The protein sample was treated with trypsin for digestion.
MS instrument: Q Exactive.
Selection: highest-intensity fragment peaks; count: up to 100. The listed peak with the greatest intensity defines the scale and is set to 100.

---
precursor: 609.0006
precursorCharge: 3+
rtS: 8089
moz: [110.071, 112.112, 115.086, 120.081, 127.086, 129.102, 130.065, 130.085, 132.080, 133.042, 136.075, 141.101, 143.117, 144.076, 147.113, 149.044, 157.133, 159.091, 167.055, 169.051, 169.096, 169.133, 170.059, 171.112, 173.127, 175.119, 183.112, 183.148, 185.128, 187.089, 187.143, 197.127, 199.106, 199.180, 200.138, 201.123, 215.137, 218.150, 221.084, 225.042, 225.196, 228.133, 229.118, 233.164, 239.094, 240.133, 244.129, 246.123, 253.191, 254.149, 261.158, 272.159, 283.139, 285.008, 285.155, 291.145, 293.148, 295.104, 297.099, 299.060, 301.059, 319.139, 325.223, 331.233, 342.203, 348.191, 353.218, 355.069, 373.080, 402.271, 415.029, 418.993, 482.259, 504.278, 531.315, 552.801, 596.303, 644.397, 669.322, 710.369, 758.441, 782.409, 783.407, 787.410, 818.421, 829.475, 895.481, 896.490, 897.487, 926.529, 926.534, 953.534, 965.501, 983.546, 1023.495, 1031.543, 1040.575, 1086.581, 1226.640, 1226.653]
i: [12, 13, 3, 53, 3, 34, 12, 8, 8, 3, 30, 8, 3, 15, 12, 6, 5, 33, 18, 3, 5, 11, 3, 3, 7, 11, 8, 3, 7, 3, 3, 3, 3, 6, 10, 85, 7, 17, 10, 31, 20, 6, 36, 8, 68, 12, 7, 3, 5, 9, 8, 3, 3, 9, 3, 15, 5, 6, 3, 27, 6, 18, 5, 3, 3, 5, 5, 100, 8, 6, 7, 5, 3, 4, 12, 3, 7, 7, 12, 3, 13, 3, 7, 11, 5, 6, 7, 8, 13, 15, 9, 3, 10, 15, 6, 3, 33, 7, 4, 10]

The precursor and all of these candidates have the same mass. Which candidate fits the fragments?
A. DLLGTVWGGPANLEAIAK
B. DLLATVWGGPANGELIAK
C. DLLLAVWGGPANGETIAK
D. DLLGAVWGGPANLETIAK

A fits best. A count of matched b and y ions gives 14 for A, 5 for B, 5 for C and 5 for D.

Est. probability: 99%
Peak annotations: 201.123 is a2, 229.118 is b2, 129.102 is y1-H2O, 159.091 is W immonium, 1040.575 is y11, 218.150 is y2, 983.546 is y10, 926.529 is y9, 758.441 is y7, 531.315 is y5, 147.113 is y1, 1226.653 is y12, 200.138 is y2-H2O, 254.149 is int LGT-H2O, 130.085 is y1-NH3, 596.303 is int PANLEA, 644.397 is y6, 402.271 is y4, 829.475 is y8, 283.139 is int PAN, 272.159 is int LGT, 482.259 is b5-H2O, 331.233 is y3, 342.203 is b3